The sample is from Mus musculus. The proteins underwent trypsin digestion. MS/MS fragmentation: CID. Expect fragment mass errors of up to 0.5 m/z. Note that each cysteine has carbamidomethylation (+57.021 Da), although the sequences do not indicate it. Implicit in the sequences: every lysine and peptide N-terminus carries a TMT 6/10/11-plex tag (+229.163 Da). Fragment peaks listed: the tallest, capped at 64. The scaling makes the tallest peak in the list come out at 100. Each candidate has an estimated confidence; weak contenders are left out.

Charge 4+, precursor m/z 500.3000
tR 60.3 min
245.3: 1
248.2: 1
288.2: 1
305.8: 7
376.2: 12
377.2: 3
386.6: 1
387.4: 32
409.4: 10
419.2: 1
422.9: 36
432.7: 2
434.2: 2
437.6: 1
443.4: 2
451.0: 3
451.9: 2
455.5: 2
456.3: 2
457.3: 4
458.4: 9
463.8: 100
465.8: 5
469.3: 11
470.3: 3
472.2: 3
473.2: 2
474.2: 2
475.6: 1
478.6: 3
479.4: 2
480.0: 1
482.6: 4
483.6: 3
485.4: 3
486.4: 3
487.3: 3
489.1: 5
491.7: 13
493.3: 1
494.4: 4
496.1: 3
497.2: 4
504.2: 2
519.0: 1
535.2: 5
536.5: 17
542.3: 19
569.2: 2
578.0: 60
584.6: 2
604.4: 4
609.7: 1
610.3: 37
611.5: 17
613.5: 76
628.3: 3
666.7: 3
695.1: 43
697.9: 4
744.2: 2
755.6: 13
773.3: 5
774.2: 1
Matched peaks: 376.2 -> y1+ +K | 542.3 -> y7++ | 578.0 -> y8++ +A | 613.5 -> y9++ +A | 409.4 -> y9+++ | 695.1 -> y10++ +Y | 463.8 -> y10+++ | 497.2 -> b3+ +GPL | 610.3 -> b4+ +L | 773.3 -> b5+ +Y | 387.4 -> b5++ | 458.4 -> b7++ +AA | 536.5 -> b8++ +R | 697.9 -> b11++ +PPE | 755.6 -> b12++ +D | 472.2 -> y2-NH3+ | 469.3 -> a3+ | 377.2 -> y1+ isotope | 611.5 -> b4+ isotope | 774.2 -> b5+ isotope
Candidate: GPLLYAARPPEDLK
Assignment confidence: high, 99%
Modifications: only the fixed ones
Precursor mass error: -0.3 ppm
Backbone bonds with an ion: 9 of 13
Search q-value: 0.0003
Protein's organism: Mus musculus